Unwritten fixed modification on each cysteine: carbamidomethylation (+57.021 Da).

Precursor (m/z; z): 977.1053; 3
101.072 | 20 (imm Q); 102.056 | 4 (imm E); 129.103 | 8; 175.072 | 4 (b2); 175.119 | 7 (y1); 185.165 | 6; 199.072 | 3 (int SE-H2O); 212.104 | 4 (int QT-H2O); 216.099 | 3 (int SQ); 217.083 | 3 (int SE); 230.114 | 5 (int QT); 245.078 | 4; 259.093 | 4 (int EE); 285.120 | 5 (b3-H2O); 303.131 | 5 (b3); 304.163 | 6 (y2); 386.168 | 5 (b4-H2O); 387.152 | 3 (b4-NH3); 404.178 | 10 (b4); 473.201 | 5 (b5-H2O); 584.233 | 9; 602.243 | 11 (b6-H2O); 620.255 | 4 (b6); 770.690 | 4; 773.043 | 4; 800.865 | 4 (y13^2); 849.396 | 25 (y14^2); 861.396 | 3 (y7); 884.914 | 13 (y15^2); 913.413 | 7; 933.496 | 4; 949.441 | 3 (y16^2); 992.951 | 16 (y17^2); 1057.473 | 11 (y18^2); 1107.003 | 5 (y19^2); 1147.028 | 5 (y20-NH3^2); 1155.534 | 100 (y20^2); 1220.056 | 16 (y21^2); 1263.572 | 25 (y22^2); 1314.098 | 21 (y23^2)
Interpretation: SSQTSEPVESEAPPREPMEAEEVEER, 99%
Modifications: none | Molecular formula: C119H189N33O51S | Bonds covered: 15 of 25 | Order not fixed by the main ion series: P14-E19, A20-E24

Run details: The sample was prepared from Homo sapiens. The sample: material: bladder tissue; method: LC-MS/MS, Q Exactive HF. The fragmentation method was HCD.